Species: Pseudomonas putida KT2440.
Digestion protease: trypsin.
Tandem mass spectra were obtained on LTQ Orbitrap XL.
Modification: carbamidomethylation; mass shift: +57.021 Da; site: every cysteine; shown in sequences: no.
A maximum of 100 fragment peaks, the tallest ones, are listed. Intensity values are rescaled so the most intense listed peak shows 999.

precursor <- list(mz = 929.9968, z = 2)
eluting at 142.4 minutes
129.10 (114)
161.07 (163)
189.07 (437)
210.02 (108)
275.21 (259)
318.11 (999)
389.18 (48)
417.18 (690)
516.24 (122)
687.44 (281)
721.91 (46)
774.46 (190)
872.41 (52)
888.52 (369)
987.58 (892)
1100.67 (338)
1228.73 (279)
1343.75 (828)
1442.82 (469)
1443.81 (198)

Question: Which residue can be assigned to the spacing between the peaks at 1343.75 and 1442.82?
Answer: It works out to 99.07, which fits valine (V) (residue mass 99.07).

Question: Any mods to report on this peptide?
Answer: The answer is no.

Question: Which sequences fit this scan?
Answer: GMEVVDQIVNSPTTIKK
Conf.: confident

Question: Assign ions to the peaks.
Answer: {"y1-H2O+": 129.10, "a2+": 161.07, "b2+": 189.07, "y2+": 275.21, "b3+": 318.11, "a4+": 389.18, "b4+": 417.18, "b5+": 516.24, "y6+": 687.44, "y13++": 721.91, "y7+": 774.46, "b8+": 872.41, "y8+": 888.52, "y9+": 987.58, "y10+": 1100.67, "y11+": 1228.73, "y12+": 1343.75, "y13+": 1442.82}

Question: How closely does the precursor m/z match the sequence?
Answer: The theoretical m/z is 930.0008, which gives an error of -4.3 ppm.